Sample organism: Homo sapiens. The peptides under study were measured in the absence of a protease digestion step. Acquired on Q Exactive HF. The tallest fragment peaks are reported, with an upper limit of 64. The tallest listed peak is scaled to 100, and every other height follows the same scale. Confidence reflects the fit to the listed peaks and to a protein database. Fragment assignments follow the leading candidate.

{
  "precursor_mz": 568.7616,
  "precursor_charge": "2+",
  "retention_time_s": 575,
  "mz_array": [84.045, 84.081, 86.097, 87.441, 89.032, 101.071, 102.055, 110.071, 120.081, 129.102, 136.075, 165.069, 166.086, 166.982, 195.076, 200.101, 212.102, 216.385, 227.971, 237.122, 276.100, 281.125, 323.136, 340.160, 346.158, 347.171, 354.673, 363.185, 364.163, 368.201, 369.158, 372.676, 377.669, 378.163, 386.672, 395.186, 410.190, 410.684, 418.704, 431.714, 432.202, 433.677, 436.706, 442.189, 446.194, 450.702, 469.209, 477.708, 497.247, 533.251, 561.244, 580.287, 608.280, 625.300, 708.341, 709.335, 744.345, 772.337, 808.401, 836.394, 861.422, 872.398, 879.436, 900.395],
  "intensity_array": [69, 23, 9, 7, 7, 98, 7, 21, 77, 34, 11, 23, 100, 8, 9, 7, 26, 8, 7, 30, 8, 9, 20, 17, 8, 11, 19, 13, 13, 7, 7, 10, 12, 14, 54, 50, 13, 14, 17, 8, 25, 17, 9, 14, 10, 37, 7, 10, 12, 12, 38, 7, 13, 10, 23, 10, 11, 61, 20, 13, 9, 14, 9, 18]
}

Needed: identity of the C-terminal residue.
F, that is, phenylalanine.

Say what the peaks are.
84.045,immonium E-H2O
101.071,immonium Q
102.055,immonium E
120.081,immonium F
166.086,y1
212.102,b2-CH4SO
237.122,y2
276.100,b2
281.125,b4^2
340.160,PNQ internal
347.171,y3-H2O
368.201,b3-CH4SO
377.669,b6-H2O^2
378.163,b6-NH3^2
386.672,b6^2
432.202,b3
442.189,b7-NH3^2
450.702,b7^2
477.708,b8-NH3^2
497.247,b4-CH4SO
533.251,a4
561.244,b4
708.341,b6-CH4SO
744.345,a6
772.337,b6
836.394,b7-CH4SO
861.422,y7
872.398,a7
900.395,b7

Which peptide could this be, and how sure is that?
M(ox)QREPNQAF (very high)

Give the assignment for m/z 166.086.
Assignment for m/z 166.086: y1, i.e. the last residue (F), charge 1+.

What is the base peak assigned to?
It is y1 at m/z 166.086: the last residue (F), charge 1+.

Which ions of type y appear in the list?
y1, y2 and y7.